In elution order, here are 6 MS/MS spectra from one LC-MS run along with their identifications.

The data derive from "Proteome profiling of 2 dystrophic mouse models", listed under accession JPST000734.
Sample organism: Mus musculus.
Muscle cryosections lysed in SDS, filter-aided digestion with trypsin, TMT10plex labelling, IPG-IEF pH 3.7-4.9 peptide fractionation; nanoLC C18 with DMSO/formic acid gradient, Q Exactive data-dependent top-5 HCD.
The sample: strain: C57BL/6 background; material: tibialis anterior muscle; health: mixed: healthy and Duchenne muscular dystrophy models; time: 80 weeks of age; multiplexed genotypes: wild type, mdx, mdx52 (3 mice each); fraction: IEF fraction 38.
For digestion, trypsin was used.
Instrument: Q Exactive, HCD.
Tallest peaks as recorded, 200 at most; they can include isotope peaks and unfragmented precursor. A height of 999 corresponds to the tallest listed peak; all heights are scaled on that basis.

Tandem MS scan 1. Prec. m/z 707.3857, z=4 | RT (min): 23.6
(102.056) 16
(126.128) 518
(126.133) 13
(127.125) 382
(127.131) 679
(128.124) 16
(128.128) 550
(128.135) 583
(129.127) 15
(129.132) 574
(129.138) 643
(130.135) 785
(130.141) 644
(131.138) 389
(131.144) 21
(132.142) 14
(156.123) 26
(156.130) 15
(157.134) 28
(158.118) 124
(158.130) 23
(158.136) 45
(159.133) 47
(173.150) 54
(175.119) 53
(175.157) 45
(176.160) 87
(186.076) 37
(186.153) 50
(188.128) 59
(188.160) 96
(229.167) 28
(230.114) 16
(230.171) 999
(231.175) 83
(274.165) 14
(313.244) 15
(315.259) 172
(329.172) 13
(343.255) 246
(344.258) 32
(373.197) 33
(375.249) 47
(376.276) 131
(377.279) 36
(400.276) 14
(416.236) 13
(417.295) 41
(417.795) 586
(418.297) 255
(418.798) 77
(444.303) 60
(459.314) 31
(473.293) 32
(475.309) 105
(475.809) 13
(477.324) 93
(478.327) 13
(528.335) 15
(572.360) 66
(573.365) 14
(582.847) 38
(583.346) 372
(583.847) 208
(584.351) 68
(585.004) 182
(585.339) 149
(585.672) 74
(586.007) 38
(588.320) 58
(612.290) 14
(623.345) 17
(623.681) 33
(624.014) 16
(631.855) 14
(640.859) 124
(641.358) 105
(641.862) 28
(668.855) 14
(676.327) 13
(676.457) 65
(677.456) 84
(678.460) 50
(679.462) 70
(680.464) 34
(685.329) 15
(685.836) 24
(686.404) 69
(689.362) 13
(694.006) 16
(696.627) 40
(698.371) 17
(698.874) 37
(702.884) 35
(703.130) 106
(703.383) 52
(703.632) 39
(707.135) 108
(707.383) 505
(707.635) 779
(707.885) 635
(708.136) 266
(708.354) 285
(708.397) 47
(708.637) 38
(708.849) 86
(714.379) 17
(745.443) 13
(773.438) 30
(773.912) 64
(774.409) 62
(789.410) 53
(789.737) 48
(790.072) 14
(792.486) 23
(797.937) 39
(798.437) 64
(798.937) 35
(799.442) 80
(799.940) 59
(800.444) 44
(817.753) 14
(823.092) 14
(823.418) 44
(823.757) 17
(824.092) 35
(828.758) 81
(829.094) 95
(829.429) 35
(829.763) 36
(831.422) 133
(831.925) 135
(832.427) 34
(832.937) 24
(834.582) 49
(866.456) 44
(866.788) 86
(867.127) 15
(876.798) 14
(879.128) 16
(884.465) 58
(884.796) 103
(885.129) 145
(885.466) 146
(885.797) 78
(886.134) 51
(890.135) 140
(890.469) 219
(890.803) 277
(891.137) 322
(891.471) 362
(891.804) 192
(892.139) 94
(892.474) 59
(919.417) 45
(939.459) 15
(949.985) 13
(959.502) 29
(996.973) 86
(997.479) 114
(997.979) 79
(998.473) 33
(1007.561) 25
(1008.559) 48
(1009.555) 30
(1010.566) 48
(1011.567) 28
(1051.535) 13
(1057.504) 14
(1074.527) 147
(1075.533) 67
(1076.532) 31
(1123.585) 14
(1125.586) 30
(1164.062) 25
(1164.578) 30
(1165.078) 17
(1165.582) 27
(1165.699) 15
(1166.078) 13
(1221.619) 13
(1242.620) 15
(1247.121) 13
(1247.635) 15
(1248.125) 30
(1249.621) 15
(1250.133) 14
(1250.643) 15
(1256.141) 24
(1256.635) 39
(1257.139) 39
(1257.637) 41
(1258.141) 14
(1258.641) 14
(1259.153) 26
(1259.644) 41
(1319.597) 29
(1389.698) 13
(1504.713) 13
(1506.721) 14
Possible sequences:
* (tmt)-ITQNSGEDK(tmt)DDSEDK(tmt)TK(tmt) (prob. 99%)
What each peak is:
230.171  cleaved tag
130.135  tag reporter
707.635  precursor++++ iso1
127.131  tag reporter
130.141  tag reporter
129.138  tag reporter
707.885  precursor++++ iso2
417.795  y3++
128.135  tag reporter
129.132  tag reporter
128.128  tag reporter
126.128  tag reporter
707.383  precursor++++
131.138  tag reporter
127.125  tag reporter
583.346  y6++
708.136  precursor++++ iso3
418.297  y3++ iso1
343.255  b1
583.847  y6++ iso1
585.004  y9+++
315.259  a1
585.339  y9+++ iso1
1074.527  b8
831.925  b11++ iso1
831.422  b11++
376.276  y1
640.859  y7++
997.479  b14++ iso1
703.130  precursor-NH3++++
641.358  y7++ iso1
475.309  y4++
829.094  y16+++ iso1
477.324  y2
996.973  b14++
231.175  cleaved tag iso1
828.758  y16+++
997.979  b14++ iso2
418.798  y3++ iso2
585.672  y9+++ iso2
686.404  b4
584.351  y6++ iso2
1075.533  b8 iso1
572.360  b3
773.912  b10++
774.409  b10++ iso1
444.303  b2
588.320  internal DK(tmt)D
703.383  internal EDK(tmt)T
834.582  y3
586.007  y9+++ iso3
377.279  y1 iso1
829.763  y16+++ iso3
702.884  precursor-H2O++++
829.429  y16+++ iso2
832.427  b11++ iso2
623.681  y10+++ iso1
998.473  b14++ iso3
344.258  b1 iso1
473.293  internal DK(tmt)
1076.532  b8 iso2
459.314  y2-H2O
773.438  b5
959.502  b7
641.862  y7++ iso2
131.144  tag reporter
698.371  y8++
714.379  y13+++
623.345  y10+++
624.014  y10+++ iso2
102.056  immonium E
128.124  tag reporter
230.114  internal TQ
129.127  tag reporter
939.459  b13++
132.142  tag reporter iso1
573.365  b3 iso1
1057.504  b8-NH3
631.855  y7-H2O++
817.753  b16+++
126.133  tag reporter
745.443  a5
478.327  y2 iso1
475.809  y4++ iso1
689.362  y8-H2O++

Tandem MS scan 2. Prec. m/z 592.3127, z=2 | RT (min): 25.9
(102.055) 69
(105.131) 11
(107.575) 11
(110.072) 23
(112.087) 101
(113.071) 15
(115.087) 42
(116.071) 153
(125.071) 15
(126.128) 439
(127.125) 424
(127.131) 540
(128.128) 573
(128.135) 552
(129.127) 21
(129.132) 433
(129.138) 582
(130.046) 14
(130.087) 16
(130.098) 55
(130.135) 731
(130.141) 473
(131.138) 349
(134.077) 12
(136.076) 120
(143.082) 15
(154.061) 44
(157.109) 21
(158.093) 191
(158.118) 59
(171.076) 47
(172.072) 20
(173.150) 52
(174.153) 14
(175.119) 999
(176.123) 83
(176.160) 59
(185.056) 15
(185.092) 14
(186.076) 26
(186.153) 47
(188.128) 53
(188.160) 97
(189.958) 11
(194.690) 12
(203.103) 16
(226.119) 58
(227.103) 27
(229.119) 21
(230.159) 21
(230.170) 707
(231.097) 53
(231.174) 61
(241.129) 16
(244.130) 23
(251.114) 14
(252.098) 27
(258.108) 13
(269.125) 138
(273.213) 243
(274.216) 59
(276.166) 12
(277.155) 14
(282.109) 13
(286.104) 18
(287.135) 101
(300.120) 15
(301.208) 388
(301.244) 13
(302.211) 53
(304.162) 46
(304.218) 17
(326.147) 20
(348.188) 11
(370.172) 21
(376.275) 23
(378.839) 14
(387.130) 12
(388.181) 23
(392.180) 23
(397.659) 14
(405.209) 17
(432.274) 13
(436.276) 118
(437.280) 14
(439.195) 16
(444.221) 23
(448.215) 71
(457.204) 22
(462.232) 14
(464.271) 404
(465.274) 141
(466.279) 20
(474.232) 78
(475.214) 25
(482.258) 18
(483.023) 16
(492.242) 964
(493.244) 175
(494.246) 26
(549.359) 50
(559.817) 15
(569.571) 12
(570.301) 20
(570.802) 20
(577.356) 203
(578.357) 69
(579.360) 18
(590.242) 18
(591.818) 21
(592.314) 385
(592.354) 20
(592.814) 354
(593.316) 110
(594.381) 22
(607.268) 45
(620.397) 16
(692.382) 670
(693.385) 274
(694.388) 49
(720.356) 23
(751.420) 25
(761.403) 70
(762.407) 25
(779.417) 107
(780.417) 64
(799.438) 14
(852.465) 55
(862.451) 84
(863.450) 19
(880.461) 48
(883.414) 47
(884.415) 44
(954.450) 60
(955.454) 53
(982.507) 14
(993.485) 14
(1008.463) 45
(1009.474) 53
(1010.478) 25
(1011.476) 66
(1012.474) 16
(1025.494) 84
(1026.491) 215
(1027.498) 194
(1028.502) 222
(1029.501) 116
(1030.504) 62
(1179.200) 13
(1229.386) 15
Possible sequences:
* (tmt)-AYLDSTER (prob. 99%)
What each peak is:
175.119  y1
492.242  y4
130.135  tag reporter
230.170  cleaved tag
692.382  b4
129.138  tag reporter
128.128  tag reporter
128.135  tag reporter
127.131  tag reporter
130.141  tag reporter
126.128  tag reporter
129.132  tag reporter
127.125  tag reporter
464.271  b2
301.208  b1
592.314  precursor++
592.814  precursor++ iso1
131.138  tag reporter
693.385  b4 iso1
273.213  a1
577.356  b3
158.093  y1-NH3
493.244  y4 iso1
465.274  b2 iso1
136.076  immonium Y
436.276  a2
593.316  precursor++ iso2
779.417  b5
287.135  y2-NH3
112.087  immonium R-NH3
862.451  b6-H2O
176.123  y1 iso1
474.232  y4-H2O
761.403  b5-H2O
102.055  immonium E
578.357  b3 iso1
780.417  b5 iso1
231.174  cleaved tag iso1
274.216  a1 iso1
852.465  a6
231.097  internal TE
302.211  b1 iso1
549.359  a3
694.388  b4 iso2
880.461  b6
883.414  y7
304.162  y2
607.268  y5
884.415  y7 iso1
494.246  y4 iso2
762.407  b5-H2O iso1
475.214  y4-NH3
751.420  a5
392.180  internal YLD
388.181  y3-NH3
720.356  y6
129.127  tag reporter
229.119  internal LD
157.109  y1-H2O
466.279  b2 iso2
863.450  b6-H2O iso1
590.242  y5-NH3
579.360  b3 iso2
405.209  y3
203.103  internal TE-CO
437.280  a2 iso1
277.155  internal YL

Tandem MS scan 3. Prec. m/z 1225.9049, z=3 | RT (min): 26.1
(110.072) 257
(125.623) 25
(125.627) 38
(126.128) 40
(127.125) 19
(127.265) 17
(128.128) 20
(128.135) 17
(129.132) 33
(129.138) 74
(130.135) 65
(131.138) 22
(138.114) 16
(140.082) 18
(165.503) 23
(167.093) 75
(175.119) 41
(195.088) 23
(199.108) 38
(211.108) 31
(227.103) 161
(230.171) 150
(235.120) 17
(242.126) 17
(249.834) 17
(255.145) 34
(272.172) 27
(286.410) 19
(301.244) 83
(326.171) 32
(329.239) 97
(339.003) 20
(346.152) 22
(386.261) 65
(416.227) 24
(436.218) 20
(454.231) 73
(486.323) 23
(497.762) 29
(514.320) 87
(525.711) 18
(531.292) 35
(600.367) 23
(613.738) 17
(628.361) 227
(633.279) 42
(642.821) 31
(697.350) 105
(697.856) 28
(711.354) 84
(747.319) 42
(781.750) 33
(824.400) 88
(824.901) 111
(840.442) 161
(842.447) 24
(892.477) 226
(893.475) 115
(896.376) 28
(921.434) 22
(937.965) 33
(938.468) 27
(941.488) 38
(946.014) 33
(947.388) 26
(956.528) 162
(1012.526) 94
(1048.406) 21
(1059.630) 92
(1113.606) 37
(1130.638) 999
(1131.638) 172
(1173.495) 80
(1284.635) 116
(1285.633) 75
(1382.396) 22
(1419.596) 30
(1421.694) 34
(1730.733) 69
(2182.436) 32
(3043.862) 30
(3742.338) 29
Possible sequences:
* (tmt)-VGQNPDTASQGHPEVQAPSQTGSPEAENGC(cam)GSPR (prob. 99%)
What each peak is:
110.072  immonium H
628.361  b4
840.442  b6
230.171  cleaved tag
1284.635  b11
824.901  b14++ iso1
329.239  b1
1012.526  b8
824.400  b14++
514.320  b3
711.354  b12++
301.244  a1
1173.495  y11
1285.633  b11 iso1
129.138  tag reporter
454.231  internal PEVQ
1730.733  y17
130.135  tag reporter
386.261  b2
747.319  y7
633.279  y6
175.119  y1
126.128  tag reporter
941.488  b7
1421.694  b12
255.145  y2-NH3
937.965  b16++
129.132  tag reporter
326.171  internal PEV
272.172  y2
938.468  b16++ iso1
416.227  y4
486.323  a3
600.367  a4
131.138  tag reporter
128.128  tag reporter
127.125  tag reporter
128.135  tag reporter

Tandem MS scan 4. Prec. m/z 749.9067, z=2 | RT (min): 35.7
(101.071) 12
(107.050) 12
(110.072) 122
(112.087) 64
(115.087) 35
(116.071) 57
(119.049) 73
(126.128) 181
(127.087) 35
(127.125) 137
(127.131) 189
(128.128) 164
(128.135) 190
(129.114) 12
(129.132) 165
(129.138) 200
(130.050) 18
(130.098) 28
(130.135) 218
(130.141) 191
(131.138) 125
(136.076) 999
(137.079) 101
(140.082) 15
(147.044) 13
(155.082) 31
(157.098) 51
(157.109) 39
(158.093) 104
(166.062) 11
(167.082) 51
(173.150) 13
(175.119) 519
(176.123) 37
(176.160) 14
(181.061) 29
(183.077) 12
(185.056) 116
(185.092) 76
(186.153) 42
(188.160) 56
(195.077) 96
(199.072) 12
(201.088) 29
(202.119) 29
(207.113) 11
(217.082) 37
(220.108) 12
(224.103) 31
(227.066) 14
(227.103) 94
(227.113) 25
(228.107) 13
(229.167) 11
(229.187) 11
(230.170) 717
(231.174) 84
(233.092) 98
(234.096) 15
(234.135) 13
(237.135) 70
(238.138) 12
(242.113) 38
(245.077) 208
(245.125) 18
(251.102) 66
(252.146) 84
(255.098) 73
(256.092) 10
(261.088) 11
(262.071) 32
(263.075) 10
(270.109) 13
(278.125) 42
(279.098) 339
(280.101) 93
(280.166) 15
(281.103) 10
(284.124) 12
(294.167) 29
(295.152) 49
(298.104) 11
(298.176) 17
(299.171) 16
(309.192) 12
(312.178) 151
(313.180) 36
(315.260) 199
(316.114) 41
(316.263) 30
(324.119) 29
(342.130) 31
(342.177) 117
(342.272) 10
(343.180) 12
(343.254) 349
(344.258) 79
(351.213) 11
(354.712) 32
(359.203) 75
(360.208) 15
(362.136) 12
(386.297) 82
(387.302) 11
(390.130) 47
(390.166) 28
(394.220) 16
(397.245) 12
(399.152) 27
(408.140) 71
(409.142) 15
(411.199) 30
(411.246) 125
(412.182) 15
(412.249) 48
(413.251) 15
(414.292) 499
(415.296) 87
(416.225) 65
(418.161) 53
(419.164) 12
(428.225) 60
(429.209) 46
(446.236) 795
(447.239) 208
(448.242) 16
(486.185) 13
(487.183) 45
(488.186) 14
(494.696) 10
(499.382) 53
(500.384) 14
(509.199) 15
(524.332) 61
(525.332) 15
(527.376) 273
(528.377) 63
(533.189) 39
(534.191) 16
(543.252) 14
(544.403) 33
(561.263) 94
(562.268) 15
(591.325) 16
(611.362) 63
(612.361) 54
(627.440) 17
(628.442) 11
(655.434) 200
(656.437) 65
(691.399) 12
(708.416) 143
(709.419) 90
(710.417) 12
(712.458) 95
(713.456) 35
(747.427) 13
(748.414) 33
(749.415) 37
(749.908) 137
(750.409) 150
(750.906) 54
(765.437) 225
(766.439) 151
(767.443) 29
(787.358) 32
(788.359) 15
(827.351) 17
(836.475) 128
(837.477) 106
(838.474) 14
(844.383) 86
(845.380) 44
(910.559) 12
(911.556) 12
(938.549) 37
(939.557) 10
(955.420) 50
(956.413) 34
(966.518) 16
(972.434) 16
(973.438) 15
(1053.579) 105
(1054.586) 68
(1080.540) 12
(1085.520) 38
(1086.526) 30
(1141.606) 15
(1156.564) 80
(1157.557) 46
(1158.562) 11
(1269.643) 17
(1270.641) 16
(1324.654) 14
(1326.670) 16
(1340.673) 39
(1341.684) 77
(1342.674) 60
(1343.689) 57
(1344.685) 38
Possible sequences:
* (tmt)-LAIQGPEDSPSR (prob. 99%)
What each peak is:
446.236  y4
230.170  cleaved tag
175.119  y1
414.292  b2
343.254  b1
527.376  b3
130.135  tag reporter
245.077  internal ED
447.239  y4 iso1
129.138  tag reporter
655.434  b4
315.260  a1
130.141  tag reporter
128.135  tag reporter
127.131  tag reporter
126.128  tag reporter
129.132  tag reporter
128.128  tag reporter
750.409  precursor++ iso1
127.125  tag reporter
749.908  precursor++
131.138  tag reporter
342.177  y3-NH3
1053.579  b8
158.093  y1-NH3
712.458  b5
227.103  internal PE
561.263  y5
415.296  b2 iso1
844.383  y8
231.174  cleaved tag iso1
386.297  a2
1156.564  y11
344.258  b1 iso1
185.092  internal SP
359.203  y3
1054.586  b8 iso1
656.437  b4 iso1
112.087  immonium R-NH3
528.377  b3 iso1
428.225  y4-H2O
750.906  precursor++ iso2
499.382  a3
157.098  internal SP-CO
167.082  internal SP-H2O
955.420  y9-NH3
429.209  y4-NH3
1157.557  y11 iso1
845.380  y8 iso1
157.109  y1-H2O
1085.520  y10
938.549  b7
217.082  internal ED-CO
176.123  y1 iso1
713.456  b5 iso1
127.087  internal GP-CO
787.358  y7
155.082  internal GP
342.130  internal PED
316.263  a1 iso1
1086.526  y10 iso1
324.119  internal PED-H2O
399.152  internal GPED
245.125  y2-NH3
627.440  a4
827.351  y8-NH3
299.171  internal IQG
448.242  y4 iso2
972.434  y9
412.182  internal QGPE
360.208  y3 iso1
973.438  y9 iso1
562.268  y5 iso1
788.359  y7 iso1
227.066  internal ED-H2O
500.384  a3 iso1
543.252  y5-H2O
228.107  internal PE iso1
129.114  immonium R
101.071  immonium Q
284.124  internal GPE
910.559  a7
343.180  y3-NH3 iso1
911.556  a7 iso1
387.302  a2 iso1
1158.562  y11 iso2
628.442  a4 iso1
939.557  b7 iso1

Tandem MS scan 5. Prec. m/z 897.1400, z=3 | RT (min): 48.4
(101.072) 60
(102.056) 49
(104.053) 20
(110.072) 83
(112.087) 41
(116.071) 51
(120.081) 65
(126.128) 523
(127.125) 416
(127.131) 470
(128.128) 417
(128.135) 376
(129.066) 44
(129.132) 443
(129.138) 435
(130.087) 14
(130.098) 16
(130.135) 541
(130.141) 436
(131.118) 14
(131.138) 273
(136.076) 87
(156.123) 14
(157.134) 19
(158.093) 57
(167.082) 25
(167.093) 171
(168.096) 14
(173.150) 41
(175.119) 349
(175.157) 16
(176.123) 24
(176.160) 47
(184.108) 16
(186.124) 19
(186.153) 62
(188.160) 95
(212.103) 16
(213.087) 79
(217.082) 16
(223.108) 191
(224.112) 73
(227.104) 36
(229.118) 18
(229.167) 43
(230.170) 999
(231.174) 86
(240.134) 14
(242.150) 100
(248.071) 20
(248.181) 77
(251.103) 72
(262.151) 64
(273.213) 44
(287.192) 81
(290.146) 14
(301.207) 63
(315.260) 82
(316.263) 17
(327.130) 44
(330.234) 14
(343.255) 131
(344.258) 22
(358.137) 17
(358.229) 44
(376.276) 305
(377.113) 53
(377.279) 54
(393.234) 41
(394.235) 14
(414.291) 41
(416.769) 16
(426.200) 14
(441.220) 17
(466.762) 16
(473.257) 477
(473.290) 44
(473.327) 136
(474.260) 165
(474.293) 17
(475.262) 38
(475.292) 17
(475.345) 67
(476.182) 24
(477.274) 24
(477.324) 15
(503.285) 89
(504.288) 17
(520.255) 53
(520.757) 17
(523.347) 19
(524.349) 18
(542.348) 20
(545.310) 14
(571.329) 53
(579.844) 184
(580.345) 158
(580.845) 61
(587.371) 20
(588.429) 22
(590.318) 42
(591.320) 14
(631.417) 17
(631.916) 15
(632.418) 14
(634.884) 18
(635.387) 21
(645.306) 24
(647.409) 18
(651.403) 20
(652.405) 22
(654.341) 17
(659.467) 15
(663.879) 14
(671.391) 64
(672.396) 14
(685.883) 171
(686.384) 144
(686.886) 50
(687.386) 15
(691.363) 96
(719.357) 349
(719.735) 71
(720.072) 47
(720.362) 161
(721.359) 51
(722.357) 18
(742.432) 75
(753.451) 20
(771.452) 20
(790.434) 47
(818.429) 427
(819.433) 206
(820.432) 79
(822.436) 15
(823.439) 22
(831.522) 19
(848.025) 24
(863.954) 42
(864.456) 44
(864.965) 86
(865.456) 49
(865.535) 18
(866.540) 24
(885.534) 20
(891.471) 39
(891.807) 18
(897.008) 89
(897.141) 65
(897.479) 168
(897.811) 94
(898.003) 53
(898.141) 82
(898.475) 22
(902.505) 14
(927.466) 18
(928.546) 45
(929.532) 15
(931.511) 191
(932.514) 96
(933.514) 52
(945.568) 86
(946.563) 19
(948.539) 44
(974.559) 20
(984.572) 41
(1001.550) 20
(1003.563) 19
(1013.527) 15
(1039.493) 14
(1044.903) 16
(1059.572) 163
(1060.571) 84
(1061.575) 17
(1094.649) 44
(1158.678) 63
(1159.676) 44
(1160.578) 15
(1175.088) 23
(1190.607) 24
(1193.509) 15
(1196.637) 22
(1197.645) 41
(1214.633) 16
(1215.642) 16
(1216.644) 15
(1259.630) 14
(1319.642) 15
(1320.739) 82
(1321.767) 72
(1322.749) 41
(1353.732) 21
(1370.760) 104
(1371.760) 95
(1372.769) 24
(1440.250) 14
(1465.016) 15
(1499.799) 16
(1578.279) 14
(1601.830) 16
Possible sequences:
* (tmt)-IC(cam)SEVLQMEPDNVNALK(tmt)DR (prob. 99%)
What each peak is:
230.170  cleaved tag
130.135  tag reporter
126.128  tag reporter
127.131  tag reporter
129.132  tag reporter
130.141  tag reporter
129.138  tag reporter
818.429  b5
128.128  tag reporter
127.125  tag reporter
128.135  tag reporter
719.357  b4
175.119  y1
131.138  tag reporter
819.433  b5 iso1
931.511  b6
579.844  y8++
685.883  y10++
897.479  precursor+++ iso1
1059.572  b7
720.362  b4 iso1
580.345  y8++ iso1
686.384  y10++ iso1
343.255  b1
1370.760  y10
932.514  b6 iso1
691.363  a4
1371.760  y10 iso1
897.811  precursor+++ iso2
503.285  b2
945.568  y6
231.174  cleaved tag iso1
1060.571  b7 iso1
315.260  a1
898.141  precursor+++ iso3
820.432  b5 iso2
897.141  precursor+++
1158.678  y8
580.845  y8++ iso2
101.072  immonium Q
158.093  y1-NH3
377.113  internal C(cam)SE
571.329  y8-NH3++
933.514  b6 iso2
721.359  b4 iso2
686.886  y10++ iso2
102.056  immonium E
790.434  a5
928.546  y6-NH3
473.290  y6++
1159.676  y8 iso1
327.130  internal PDN
590.318  b3
112.087  immonium R-NH3
891.471  precursor-NH3+++
176.123  y1 iso1
1372.769  y10 iso2
476.182  internal C(cam)SEV
1190.607  b8
344.258  b1 iso1
1353.732  y10-NH3
104.053  immonium M
831.522  y5
946.563  y6 iso1
647.409  y3
891.807  precursor-NH3+++ iso1
722.357  b4 iso3
1061.575  b7 iso2
316.263  a1 iso1
504.288  b2 iso1
1499.799  y11
687.386  y10++ iso3
426.200  internal PDNV
591.320  b3 iso1
290.146  y2

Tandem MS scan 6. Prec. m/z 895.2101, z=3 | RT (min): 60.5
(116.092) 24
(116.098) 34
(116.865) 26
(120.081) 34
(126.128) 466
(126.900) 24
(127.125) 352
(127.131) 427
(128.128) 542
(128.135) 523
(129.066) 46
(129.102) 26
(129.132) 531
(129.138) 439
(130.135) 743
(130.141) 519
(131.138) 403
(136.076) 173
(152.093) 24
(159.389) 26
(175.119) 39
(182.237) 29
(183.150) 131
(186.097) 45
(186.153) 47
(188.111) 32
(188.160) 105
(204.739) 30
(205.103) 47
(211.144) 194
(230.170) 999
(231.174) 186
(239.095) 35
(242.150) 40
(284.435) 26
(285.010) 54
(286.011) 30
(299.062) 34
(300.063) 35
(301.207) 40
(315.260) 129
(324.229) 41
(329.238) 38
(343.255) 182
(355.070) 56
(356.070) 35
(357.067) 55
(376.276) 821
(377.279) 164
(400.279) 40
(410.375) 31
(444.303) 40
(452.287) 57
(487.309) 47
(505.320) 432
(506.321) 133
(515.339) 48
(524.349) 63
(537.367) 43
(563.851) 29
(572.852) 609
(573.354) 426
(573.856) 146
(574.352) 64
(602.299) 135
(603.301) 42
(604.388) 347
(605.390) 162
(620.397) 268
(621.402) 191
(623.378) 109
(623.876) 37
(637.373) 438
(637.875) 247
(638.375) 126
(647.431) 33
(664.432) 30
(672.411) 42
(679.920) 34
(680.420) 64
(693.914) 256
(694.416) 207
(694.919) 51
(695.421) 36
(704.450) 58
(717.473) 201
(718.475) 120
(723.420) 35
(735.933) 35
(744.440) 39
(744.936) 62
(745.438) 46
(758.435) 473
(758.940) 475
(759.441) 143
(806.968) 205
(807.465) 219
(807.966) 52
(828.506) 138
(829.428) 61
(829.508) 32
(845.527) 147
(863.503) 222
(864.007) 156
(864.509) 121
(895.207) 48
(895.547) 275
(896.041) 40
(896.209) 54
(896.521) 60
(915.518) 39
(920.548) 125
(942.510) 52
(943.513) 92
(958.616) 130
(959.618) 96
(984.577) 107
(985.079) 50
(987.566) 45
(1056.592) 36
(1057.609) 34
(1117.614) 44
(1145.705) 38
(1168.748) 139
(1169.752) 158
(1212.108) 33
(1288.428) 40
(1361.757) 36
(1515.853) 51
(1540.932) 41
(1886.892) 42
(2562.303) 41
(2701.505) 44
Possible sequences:
* (tmt)-LTEVK(tmt)DELEPLLQLVEK(tmt) (prob. 99%)
What each peak is:
230.170  cleaved tag
376.276  y1
130.135  tag reporter
572.852  b6++
128.128  tag reporter
129.132  tag reporter
128.135  tag reporter
130.141  tag reporter
758.940  b9++ iso1
758.435  b9++
126.128  tag reporter
129.138  tag reporter
637.373  b7++
505.320  y2
127.131  tag reporter
573.354  b6++ iso1
131.138  tag reporter
127.125  tag reporter
604.388  y3
693.914  b8++
637.875  b7++ iso1
863.503  b11++
807.465  b10++ iso1
694.416  b8++ iso1
806.968  b10++
717.473  y4
211.144  internal PL
231.174  cleaved tag iso1
343.255  b1
377.279  y1 iso1
605.390  y3 iso1
1169.752  y8 iso1
864.007  b11++ iso1
845.527  y5
573.856  b6++ iso2
759.441  b9++ iso2
1168.748  y8
828.506  y5-NH3
506.321  y2 iso1
183.150  internal PL-CO
958.616  y6
315.260  a1
638.375  b7++ iso2
864.509  b11++ iso2
718.475  y4 iso1
959.618  y6 iso1
574.352  b6++ iso3
452.287  internal PLLQ
807.966  b10++ iso2
1515.853  b9
694.919  b8++ iso2
515.339  b5++
895.207  precursor+++
487.309  y2-H2O
672.411  b4
324.229  internal PLL
444.303  b2
242.150  internal LQ
695.421  b8++ iso3
829.508  y5-NH3 iso1
563.851  b6-H2O++